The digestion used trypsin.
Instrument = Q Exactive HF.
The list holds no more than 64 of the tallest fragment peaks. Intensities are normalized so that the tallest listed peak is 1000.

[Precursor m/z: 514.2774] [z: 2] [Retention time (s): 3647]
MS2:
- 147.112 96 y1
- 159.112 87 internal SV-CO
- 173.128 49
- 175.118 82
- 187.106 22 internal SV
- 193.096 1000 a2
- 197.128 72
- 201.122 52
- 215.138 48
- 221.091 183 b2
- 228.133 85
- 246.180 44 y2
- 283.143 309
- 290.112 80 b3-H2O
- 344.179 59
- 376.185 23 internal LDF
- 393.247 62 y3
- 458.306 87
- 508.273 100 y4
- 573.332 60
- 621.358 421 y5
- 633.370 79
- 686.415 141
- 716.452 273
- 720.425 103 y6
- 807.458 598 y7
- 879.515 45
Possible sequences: {"GYSVLDFVK": "99%"}
Modified residues: none
Calculated mass: 1026.5386 Da
Intensity explained: 66%
Bond coverage: 7 of 8
Observed mass: 1026.540 Da
Order taken from the database: G1-Y2